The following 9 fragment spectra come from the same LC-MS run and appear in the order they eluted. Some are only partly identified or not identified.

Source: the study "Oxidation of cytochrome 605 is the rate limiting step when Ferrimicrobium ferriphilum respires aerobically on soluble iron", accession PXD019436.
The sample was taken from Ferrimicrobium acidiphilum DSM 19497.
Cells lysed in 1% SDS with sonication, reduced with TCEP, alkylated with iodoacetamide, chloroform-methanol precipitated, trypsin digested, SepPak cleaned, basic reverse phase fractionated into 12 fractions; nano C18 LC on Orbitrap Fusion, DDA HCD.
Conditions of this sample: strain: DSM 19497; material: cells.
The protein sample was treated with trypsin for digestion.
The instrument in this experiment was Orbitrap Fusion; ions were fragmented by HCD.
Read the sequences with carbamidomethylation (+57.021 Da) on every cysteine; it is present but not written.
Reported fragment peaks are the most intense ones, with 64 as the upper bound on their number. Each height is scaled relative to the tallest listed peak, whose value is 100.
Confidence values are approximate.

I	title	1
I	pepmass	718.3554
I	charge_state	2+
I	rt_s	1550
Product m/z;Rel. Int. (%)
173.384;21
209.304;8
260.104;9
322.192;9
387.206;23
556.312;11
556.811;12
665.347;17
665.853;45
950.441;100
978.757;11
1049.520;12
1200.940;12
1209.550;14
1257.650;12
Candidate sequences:
  ILCVPTTGACSTR, 0.90
Theoretical neutral mass: 1434.6959 Da; Share of listed intensity explained: 48%; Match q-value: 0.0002
What each peak is: {"950.441": "y9", "387.206": "b3", "1209.550": "y11", "1049.520": "y10"}

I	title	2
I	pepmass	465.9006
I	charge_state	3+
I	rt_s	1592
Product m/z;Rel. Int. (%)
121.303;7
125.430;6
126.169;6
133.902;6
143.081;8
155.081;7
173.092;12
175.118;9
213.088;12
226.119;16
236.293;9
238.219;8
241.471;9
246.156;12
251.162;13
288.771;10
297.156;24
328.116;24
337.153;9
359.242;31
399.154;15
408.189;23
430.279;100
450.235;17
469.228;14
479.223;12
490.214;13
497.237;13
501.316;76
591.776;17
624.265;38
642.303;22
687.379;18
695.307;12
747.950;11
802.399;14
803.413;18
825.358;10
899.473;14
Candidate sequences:
  EAPGAAPDDAAAIAR, 0.99
Theoretical neutral mass: 1394.6790 Da; Share of listed intensity explained: 69%; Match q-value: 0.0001
What each peak is: {"430.279": "y4", "501.316": "y5", "359.242": "y3", "297.156": "APGA internal", "328.116": "PDD internal", "408.189": "b5-18", "687.379": "y7", "450.235": "y9^2", "226.119": "APG internal", "399.154": "APDD internal", "899.473": "y9", "802.399": "y8", "497.237": "b6", "251.162": "y5^2", "246.156": "y2", "479.223": "b6-18", "213.088": "PD internal", "173.092": "a2", "337.153": "b4-18", "175.118": "y1", "143.081": "AA internal", "155.081": "PG internal"}

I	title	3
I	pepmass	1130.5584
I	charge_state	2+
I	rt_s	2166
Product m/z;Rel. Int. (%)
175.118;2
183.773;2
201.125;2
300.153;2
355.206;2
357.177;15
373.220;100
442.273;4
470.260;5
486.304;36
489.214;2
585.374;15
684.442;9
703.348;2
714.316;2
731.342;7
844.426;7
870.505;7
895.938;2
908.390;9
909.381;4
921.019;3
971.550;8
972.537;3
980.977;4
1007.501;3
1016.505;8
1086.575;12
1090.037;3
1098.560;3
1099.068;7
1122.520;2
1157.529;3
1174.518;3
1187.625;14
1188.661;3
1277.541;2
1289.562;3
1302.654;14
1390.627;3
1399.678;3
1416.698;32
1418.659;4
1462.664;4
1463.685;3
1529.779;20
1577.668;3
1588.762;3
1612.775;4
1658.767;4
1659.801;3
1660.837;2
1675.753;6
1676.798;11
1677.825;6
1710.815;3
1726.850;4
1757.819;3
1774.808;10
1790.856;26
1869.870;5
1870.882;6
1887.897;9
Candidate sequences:
  DIAGINM(+15.99)LNDTDTGEVVIPTR, 0.99
Theoretical neutral mass: 2259.1053 Da; Share of listed intensity explained: 86%; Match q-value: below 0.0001
What each peak is: {"373.220": "y3", "486.304": "y4", "1416.698": "y13", "1790.856": "y16", "1529.779": "y14", "585.374": "y5", "357.177": "b4", "1302.654": "y12", "1187.625": "y11", "1086.575": "y10", "1676.798": "y15", "1774.808": "b17", "684.442": "y6", "1887.897": "b18", "1016.505": "y19^2", "971.550": "y9", "870.505": "y8", "844.426": "b8", "731.342": "b7", "1099.068": "p-64^2+i", "1870.882": "b18-17", "1675.753": "b16", "1869.870": "b18-18", "470.260": "b5", "980.977": "y18^2", "1726.850": "y16-64", "1659.801": "y15-17", "1757.819": "b17-17", "1289.562": "b12", "1710.815": "b17-64", "1098.560": "p-64^2", "1390.627": "b13", "1007.501": "y19-18^2", "1399.678": "y13-17", "1157.529": "b11-17", "175.118": "y1", "355.206": "y3-18", "703.348": "a7", "895.938": "y16^2", "714.316": "b7-17", "489.214": "NM(+15.99)LN internal", "201.125": "a2", "300.153": "b3"}

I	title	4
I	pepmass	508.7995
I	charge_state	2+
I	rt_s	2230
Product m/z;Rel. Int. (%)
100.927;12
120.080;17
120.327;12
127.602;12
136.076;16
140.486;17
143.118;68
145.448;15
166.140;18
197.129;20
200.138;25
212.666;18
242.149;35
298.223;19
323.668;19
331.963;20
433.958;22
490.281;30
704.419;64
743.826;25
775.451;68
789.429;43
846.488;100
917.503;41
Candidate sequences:
  GIAATLALMR, 0.90
Theoretical neutral mass: 1015.5848 Da; Share of listed intensity explained: 50%; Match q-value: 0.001
What each peak is: {"846.488": "y8", "143.118": "a2", "775.451": "y7", "704.419": "y6", "242.149": "b3", "490.281": "y4"}

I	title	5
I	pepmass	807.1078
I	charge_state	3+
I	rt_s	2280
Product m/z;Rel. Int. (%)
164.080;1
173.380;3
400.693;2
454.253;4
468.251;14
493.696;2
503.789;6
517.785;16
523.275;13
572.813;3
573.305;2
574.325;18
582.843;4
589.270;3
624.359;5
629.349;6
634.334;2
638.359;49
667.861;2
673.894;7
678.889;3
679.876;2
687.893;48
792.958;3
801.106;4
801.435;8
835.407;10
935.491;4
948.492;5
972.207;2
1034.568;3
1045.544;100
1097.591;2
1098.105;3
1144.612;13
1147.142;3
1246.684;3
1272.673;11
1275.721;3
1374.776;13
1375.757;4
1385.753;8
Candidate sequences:
  KPATLETGHVLQVPLFVNQGDR, 0.90
Theoretical neutral mass: 2418.3019 Da; Share of listed intensity explained: 85%; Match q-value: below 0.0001
What each peak is: {"1045.544": "y9", "638.359": "b12^2", "687.893": "b13^2", "574.325": "b11^2", "517.785": "b10^2", "468.251": "b9^2", "1144.612": "y10", "523.275": "y9^2", "1374.776": "b13", "1272.673": "y11", "835.407": "y7", "801.435": "p-17^3", "1385.753": "y12", "629.349": "b12-18^2", "948.492": "y8", "935.491": "b9", "801.106": "p-18^3", "678.889": "b13-18^2", "589.270": "y5", "1034.568": "b10", "792.958": "b15^2", "572.813": "y10^2", "1097.591": "y20^2"}

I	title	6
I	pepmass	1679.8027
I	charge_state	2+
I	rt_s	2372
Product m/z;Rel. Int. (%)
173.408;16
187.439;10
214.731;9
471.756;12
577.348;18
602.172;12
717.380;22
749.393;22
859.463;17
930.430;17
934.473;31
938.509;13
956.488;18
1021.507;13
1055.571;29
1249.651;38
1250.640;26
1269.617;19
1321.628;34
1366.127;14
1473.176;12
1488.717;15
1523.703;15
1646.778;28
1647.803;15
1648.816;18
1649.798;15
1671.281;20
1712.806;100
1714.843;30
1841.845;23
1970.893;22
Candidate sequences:
  SLITSGASPAAVTTMEEPQAM(+15.99)STFNAGDAAFLR, 0.90
Theoretical neutral mass: 3357.5857 Da; Share of listed intensity explained: 60%; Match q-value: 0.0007
What each peak is: {"1712.806": "y16", "1321.628": "y25^2", "934.473": "y9", "1055.571": "b12", "1646.778": "b17", "1841.845": "y17", "749.393": "y7", "1970.893": "y18", "717.380": "b8", "1671.281": "p-17^2", "1269.617": "y12", "1648.816": "y16-64", "577.348": "y5", "956.488": "b11", "1647.803": "p-64^2"}

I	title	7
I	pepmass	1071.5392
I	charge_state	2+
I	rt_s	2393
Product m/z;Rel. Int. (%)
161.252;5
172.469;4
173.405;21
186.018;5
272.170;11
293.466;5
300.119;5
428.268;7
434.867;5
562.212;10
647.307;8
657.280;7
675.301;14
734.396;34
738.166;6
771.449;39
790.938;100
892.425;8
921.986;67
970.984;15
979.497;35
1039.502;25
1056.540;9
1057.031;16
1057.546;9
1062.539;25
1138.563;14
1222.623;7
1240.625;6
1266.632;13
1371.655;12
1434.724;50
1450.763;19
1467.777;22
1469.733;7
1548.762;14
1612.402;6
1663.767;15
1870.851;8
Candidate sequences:
  SPDFDLPIEELDLTERPR, 0.90
Theoretical neutral mass: 2141.0641 Da; Share of listed intensity explained: 61%; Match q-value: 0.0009
What each peak is: {"790.938": "y13^2", "921.986": "y15^2", "771.449": "y6", "979.497": "y16^2", "734.396": "y12^2", "1062.539": "p-18^2", "1467.777": "y12", "1450.763": "y12-17", "970.984": "y16-17^2", "675.301": "b6", "272.170": "y2", "562.212": "b5", "647.307": "a6", "428.268": "y3", "1240.625": "y10-17", "300.119": "b3"}

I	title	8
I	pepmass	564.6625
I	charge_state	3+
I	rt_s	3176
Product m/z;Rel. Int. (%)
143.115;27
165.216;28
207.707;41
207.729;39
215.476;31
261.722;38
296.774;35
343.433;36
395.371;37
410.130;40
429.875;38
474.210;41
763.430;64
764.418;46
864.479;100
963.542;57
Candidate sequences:
  FGNLIAIVTGDFLLAK, 0.60
What each peak is: {"864.479": "y8", "763.430": "y7", "963.542": "y9"}

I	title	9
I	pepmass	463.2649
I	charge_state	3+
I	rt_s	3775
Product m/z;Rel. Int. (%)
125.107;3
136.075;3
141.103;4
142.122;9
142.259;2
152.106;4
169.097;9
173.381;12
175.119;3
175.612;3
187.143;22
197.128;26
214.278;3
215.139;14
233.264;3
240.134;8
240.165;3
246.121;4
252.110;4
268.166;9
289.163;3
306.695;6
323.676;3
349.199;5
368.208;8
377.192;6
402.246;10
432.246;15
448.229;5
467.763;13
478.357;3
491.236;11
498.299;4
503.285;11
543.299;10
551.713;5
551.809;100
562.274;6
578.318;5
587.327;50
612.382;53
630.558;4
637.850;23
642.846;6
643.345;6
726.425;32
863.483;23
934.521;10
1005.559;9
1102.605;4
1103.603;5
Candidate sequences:
  LTAPAAHNPLLNR, 0.99
Theoretical neutral mass: 1386.7732 Da; Share of listed intensity explained: 84%; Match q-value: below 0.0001
What each peak is: {"551.809": "y10^2", "612.382": "y5", "587.327": "y11^2", "726.425": "y6", "197.128": "b2-18", "637.850": "y12^2", "863.483": "y7", "187.143": "a2", "432.246": "y7^2", "215.139": "b2", "467.763": "y8^2", "491.236": "PAAHN internal", "503.285": "y9^2", "934.521": "y8", "543.299": "y10-17^2", "402.246": "y3", "1005.559": "y9", "169.097": "AP internal", "268.166": "b3-18", "240.134": "APA internal", "368.208": "y10^3", "306.695": "y5^2", "377.192": "PAAH internal", "1103.603": "y10+i", "141.103": "AP-28 internal", "1102.605": "y10", "252.110": "HN internal", "498.299": "y4-17", "289.163": "y2", "175.119": "y1"}